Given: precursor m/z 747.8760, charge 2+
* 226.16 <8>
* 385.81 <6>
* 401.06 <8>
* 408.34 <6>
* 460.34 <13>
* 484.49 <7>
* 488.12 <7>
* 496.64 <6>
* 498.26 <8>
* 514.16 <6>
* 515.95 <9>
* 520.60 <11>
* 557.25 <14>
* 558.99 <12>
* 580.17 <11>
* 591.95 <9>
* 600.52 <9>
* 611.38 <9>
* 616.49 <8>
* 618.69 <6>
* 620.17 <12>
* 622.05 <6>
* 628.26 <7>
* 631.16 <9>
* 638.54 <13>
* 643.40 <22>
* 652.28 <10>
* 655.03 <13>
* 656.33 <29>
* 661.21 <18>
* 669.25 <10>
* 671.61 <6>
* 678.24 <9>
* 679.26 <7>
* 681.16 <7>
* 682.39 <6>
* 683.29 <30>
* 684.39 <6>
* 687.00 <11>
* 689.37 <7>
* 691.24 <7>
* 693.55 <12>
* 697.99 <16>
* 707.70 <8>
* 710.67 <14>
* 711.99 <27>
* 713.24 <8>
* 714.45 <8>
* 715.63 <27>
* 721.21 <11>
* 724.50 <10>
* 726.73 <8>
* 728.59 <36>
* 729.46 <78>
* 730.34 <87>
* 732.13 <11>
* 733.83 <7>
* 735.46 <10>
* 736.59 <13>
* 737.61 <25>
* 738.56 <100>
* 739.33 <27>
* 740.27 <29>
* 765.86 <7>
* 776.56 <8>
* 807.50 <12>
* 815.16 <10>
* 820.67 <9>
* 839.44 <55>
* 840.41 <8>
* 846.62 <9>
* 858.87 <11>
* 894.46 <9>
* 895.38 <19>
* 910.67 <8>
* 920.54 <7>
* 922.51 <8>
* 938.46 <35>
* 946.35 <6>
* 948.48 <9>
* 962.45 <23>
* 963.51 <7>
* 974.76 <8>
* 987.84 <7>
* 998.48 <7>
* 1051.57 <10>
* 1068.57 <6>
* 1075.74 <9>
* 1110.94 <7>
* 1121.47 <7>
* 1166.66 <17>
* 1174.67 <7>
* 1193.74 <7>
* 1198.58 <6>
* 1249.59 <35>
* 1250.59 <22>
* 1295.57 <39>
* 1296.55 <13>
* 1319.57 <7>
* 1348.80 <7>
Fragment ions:
ion	m/z
y5	611.38
y6 +E	740.27
y7 +V	839.44
y8 +V	938.46
y9 +L	1051.57
y10 +D	1166.66
y11 +E	1295.57
b5	557.25
b6 +V	656.33
b11	1249.59
y8-H2O	920.54
prec-H2O^2	738.56
y7 M+1	840.41
b11 M+1	1250.59
y11 M+1	1296.55
Likeliest peptide: AKEDLVVESYDAR
Conf.: almost certain
Mods: none | Mass error: +0.8 ppm | Bonds covered: 8 of 12 | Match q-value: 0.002 | Protein match: Uncharacterized protein (KP509_03G030100, A0A8T2V668) | Protein positions: 355-367 | Order not shown by the fragments: A1-K2, S9-D11, A12-R13

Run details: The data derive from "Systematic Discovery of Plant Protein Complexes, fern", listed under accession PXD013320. Sample origin: Ceratopteris richardii. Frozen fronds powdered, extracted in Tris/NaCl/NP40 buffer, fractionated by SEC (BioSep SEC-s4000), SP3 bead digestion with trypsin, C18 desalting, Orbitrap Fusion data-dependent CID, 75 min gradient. The sample: run type: fraction series; material: frond extract; extract: native extract, size exclusion chromatography. enzyme=trypsin. The instrument used was Orbitrap Fusion. Fragment masses are of low resolution, good to about 0.5 m/z.